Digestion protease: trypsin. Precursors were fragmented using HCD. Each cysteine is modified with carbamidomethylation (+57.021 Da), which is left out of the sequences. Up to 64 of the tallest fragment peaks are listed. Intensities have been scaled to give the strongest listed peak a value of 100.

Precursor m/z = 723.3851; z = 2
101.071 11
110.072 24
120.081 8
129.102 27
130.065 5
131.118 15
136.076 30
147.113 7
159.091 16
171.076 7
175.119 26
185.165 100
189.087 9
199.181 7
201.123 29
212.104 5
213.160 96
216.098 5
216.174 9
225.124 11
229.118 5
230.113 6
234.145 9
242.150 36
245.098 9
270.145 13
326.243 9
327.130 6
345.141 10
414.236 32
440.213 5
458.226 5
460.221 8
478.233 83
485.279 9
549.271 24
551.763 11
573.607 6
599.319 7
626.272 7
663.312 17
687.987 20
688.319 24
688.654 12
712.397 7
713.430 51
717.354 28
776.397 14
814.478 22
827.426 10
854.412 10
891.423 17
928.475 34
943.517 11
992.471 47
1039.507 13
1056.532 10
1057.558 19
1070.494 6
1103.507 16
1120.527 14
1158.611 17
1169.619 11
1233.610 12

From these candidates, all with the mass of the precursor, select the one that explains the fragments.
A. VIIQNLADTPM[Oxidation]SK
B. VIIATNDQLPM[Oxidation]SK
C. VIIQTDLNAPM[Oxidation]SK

Answer C: VIIQTDLNAPM[Oxidation]SK. Matches (b and y ions) = 8 for A, 7 for B and 12 for C.

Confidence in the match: confident
Ions assigned:
ion	m/z
y1	147.11
y2	234.15
y4	478.23
y5	549.27
y6	663.31
y7	776.40
y8	891.42
y9	992.47
y10	1120.53
y11	1233.61
b2	213.16
b3	326.24
y1-H2O	129.10
y4-CH4SO	414.24
y4-H2O	460.22
y7-CH4SO	712.40
y8-CH4SO	827.43
y9-CH4SO	928.48
y10-CH4SO	1056.53
y10-NH3	1103.51
y10-H2O++	551.76
y11-CH4SO	1169.62
a2	185.17
internal-DL-CO	201.12
internal-QT-H2O	212.10
internal-DL	229.12
internal-QT	230.11
internal-IQ	242.15
internal-QTD-H2O	327.13
internal-QTD	345.14
internal-IQTD	458.23
imm(Q)	101.07